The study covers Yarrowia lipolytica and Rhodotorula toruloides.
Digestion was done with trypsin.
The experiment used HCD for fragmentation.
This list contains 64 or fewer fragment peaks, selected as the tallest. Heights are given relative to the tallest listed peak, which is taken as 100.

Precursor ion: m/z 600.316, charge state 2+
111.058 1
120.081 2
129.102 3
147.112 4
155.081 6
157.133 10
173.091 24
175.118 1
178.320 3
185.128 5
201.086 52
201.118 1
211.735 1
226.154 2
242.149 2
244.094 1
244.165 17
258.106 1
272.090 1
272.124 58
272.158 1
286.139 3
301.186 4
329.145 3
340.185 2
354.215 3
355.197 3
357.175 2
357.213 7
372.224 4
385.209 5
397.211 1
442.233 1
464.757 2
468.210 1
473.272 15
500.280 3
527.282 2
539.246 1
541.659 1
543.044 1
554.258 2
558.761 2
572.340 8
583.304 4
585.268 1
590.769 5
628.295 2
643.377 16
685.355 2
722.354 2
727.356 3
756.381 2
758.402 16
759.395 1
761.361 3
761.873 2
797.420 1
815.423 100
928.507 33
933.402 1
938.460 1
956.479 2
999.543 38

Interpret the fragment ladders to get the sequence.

From precursor m/z 600.316 and charge 2+, the neutral mass comes to 1198.617 Da.

y ions read from the C-terminal end; the starting point is water plus a proton (19.018):
y1 147.112: +128.094 = K
y2 244.165: +97.053 = P
y3 372.224: +128.059 = Q
y4 473.272: +101.048 = T
y5 572.340: +99.068 = V
y6 643.377: +71.037 = A
y7 758.402: +115.025 = D
y8 815.423: +57.021 = G
y9 928.507: +113.084 = L/I
y10 999.543: +71.036 = A
Gap from the last y ion to MH+: 200.08 = a gap, perhaps A + E

The b ions, taken from the N-terminus, build up from a proton (1.007):
b2 201.086: +200.079 = a gap, perhaps A + E
b3 272.124: +71.038 = A
b4 385.209: +113.085 = L/I
b5 442.233: +57.024 = G
b(n) 628.295: +186.062 = a gap, perhaps W, or A + D, or E + G
b(n) 727.356: +99.061 = V
b(n) 956.479: +229.123 = a gap, perhaps K + T, or Q + T
From: last b ion; to: whole peptide (MH+ - H2O); difference: 225.14 = a gap, perhaps K + P

Together the steps give [200.079]ALGDAVTQPK, with each open stretch written as its mass. Any L could be I.

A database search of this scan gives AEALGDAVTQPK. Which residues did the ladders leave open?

AE weighs 200.080, for the gap of 200.079.
The whole peptide comes to 1198.619 Da, against 1198.617 measured.

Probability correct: 0.99
Fragment annotation: 147.112 (y1), 244.165 (y2), 372.224 (y3), 473.272 (y4), 572.340 (y5), 643.377 (y6), 758.402 (y7), 815.423 (y8), 928.507 (y9), 464.757 (y9++), 999.543 (y10), 500.280 (y10++), 201.086 (b2), 272.124 (b3), 385.209 (b4), 442.233 (b5), 628.295 (b7), 727.356 (b8), 956.479 (b10), 129.102 (y1-H2O), 226.154 (y2-H2O), 354.215 (y3-H2O), 355.197 (y3-NH3), 797.420 (y8-H2O), 539.246 (b6-H2O), 938.460 (b10-H2O), 173.091 (a2), 357.213 (a4), 157.133 (int(AL-CO)), 185.128 (int(AL)), 242.149 (int(ALG)), 244.094 (int(GDA)), 272.158 (int(AVT)), 286.139 (int(LGD)), 357.175 (int(ALGD))